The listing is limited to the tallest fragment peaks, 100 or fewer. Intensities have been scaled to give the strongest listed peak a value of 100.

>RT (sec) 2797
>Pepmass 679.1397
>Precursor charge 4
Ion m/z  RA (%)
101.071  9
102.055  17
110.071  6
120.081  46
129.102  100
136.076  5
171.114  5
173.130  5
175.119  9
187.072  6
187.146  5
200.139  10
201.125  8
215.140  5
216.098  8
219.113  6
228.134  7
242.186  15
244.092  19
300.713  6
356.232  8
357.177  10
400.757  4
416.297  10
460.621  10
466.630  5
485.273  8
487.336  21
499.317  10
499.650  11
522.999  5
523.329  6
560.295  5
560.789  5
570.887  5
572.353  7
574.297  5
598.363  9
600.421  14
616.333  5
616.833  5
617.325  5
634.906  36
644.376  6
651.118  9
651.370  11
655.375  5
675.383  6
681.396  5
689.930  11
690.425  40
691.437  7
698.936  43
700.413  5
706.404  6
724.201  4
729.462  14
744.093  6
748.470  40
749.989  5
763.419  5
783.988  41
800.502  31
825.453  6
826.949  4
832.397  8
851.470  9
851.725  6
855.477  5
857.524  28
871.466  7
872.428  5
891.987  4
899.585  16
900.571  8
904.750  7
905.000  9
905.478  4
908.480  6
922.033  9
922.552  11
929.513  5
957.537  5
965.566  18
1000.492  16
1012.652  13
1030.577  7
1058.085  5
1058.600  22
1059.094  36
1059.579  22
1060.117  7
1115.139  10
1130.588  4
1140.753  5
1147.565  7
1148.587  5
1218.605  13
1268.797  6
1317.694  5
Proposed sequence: LKNELGESEFAVQGAKLVAELAKLR (99%)
PTMs: none
Elemental formula: C121H205N33O37
Monoisotopic mass: 2712.5174 Da
Precursor mass error: +4.5 ppm
Share of listed intensity explained: 64%
Cleavages seen: 20 of 24
Measured neutral mass: 2712.530 Da
Order taken from the database: L1-K2, G14-A15, L17-V18, K23-L24
Peak assignments: 120.08 imm(F) | 698.94 y13++ | 783.99 y15++ | 748.47 y14++ | 690.43 y13-NH3++ | 634.91 y12++ | 1059.09 y20++ isotope | 800.50 y7 | 857.52 y16++ | 1058.60 y20++ | 487.34 y4 | 244.09 NE internal | 965.57 y18++ | 102.06 imm(E) | 1000.49 b9 | 242.19 b2 | 600.42 y5 | 729.46 y6 | 1012.65 y9 | 1218.61 b11 | 499.65 y14+++ isotope | 689.93 y13-H2O++ | 499.32 y14+++ | 1115.14 y21++ | 357.18 NEL internal | 416.30 y3 | 200.14 y3-NH3++ | 598.36 b5 | 175.12 y1 | 101.07 imm(Q) | 922.03 y17++ | 216.10 NE-CO internal | 485.27 b4 | 356.23 b3 | 228.13 VQ internal | 1147.57 b10 | 871.47 b8 | 523.33 y15+++ isotope | 1268.80 y12 | 300.71 y5++ | 187.07 GE internal | 219.11 FA internal | 1317.69 b12 | 957.54 b18++ | 655.38 b6 | 570.89 y10++ | 171.11 LG internal | 1140.75 y10 | 523.00 y15+++ | 400.76 y7++

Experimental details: Biological source: Akkermansia muciniphila ATCC BAA-835. Conditions of this sample: strain: MucT (ATCC BAA-835); material: cells; medium: basal medium; treatment: vehicle control; time: 12 h. Digestion of the proteins employed trypsin. Precursors were fragmented using HCD; instrument: Orbitrap Exploris 480.